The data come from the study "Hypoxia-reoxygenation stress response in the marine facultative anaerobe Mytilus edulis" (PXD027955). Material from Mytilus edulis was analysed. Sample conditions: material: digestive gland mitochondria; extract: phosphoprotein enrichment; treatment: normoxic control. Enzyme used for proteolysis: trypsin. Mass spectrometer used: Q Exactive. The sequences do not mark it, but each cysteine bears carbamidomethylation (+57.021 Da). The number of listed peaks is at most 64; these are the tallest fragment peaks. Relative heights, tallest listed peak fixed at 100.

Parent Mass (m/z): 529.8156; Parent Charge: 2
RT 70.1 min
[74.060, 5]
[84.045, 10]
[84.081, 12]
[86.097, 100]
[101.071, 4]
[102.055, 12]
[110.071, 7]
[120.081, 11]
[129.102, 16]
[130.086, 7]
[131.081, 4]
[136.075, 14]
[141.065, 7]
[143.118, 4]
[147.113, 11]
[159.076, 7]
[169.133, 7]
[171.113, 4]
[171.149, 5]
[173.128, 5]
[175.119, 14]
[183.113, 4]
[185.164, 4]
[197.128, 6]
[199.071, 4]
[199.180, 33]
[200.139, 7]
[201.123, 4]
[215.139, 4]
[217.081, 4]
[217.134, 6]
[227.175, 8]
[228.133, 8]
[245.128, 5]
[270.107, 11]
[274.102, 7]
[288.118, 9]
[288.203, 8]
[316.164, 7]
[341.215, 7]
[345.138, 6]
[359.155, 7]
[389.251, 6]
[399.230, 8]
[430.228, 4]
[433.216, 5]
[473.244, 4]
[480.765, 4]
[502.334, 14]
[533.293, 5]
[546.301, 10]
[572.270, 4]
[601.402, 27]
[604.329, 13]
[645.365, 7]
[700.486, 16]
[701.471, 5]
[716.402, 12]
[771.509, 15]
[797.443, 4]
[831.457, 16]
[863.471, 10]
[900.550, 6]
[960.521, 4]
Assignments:
175.12  y1 +R
288.20  y2 +L
389.25  y3 +T
502.33  y4 +L
601.40  y5 +V
771.51  y7 +AV
900.55  y8 +E
159.08  b2 +AS
288.12  b3 +E
359.16  b4 +A
141.07  b2-H2O
270.11  b3-H2O
131.08  a2
74.06  imm(T)
84.05  imm(E-H2O)
86.10  imm(L/I)
102.06  imm(E)
Assignment: ASEAVVLTLR
Est. probability: 99%
PTMs: none
Calculated monoisotopic mass: 1057.6132 Da
Mass error: +3.3 ppm
Intensity explained: 42%
Bonds covered: 8 of 9
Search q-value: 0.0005
From protein: DAB2 (MEDL_3082, A0A8S3PY17)
Organism: Mytilus edulis
Observed mass: 1057.617 Da
Order not fixed by the main ion series: A1-S2
Probably mixed in: VPFAVIGSNR (2+), giving b2 197.13, y4 433.22, y5 546.30, y6 645.37, y7 716.40, y8 863.47, y9 960.52